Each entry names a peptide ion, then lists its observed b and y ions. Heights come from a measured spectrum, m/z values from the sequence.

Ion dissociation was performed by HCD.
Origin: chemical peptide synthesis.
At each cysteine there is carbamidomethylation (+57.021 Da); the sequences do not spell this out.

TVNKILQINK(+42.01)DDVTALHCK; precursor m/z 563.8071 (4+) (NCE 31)
- 147.113:35 = y1
- 201.123:62 = b2
- 307.143:40 = y2
- 365.189:18 = y6++
- 399.248:7 = b7++
- 414.723:4 = y7++
- 444.202:45 = y3
- 472.237:6 = y8++
- 529.750:12 = y9++
- 556.345:25 = b5
- 557.286:31 = y4
- 614.803:25 = y10++
- 628.324:49 = y5
- 669.429:21 = b6
- 671.825:47 = y11++
- 684.702:16 = y17+++
- 728.367:20 = y12++
- 729.371:100 = y6
- 792.396:6 = y13++
- 797.488:27 = b7
- 828.440:19 = y7
- 848.938:19 = y14++
- 905.480:6 = y15++
- 943.467:27 = y8
- 1058.494:35 = y9
- 1228.599:6 = y10
- 1342.642:7 = y11

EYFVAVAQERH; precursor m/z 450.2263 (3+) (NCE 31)
- 156.077:19 = y1
- 285.143:6 = y4++
- 293.113:10 = b2
- 312.178:10 = y2
- 320.662:41 = y5++
- 370.196:39 = y6++
- 405.714:77 = y7++
- 440.182:2 = b3
- 441.220:18 = y3
- 455.249:30 = y8++
- 528.783:10 = y9++
- 569.279:35 = y4
- 610.315:1 = y10++
- 640.316:100 = y5
- 739.385:27 = y6
- 810.422:41 = y7
- 909.490:3 = y8

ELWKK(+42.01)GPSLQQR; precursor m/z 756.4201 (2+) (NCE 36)
- 175.119:14 = y1
- 243.134:7 = b2
- 303.178:3 = y2
- 429.213:2 = b3
- 431.236:5 = y3
- 542.317:16 = y9++
- 631.352:2 = y5
- 635.357:3 = y10++
- 691.899:2 = y11++
- 727.414:8 = b5
- 728.405:28 = y6
- 784.435:2 = b6
- 785.426:100 = y7
- 955.532:79 = y8
- 1083.627:29 = y9
- 1269.706:8 = y10

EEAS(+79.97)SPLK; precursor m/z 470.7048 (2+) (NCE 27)
- 147.113:82 = y1
- 259.092:12 = b2
- 260.197:19 = y2
- 341.662:23 = y6++
- 357.250:100 = y3
- 444.282:24 = y4
- 611.280:29 = y5
- 682.317:10 = y6

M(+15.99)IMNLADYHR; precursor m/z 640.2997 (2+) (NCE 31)
- 175.119:24 = y1
- 261.127:42 = b2
- 312.178:10 = y2
- 392.167:23 = b3
- 475.241:40 = y3
- 506.210:7 = b4
- 510.240:13 = y8++
- 590.268:25 = y4
- 619.294:9 = b5
- 661.305:62 = y5
- 774.389:30 = y6
- 888.432:72 = y7
- 1019.473:100 = y8
- 1132.557:9 = y9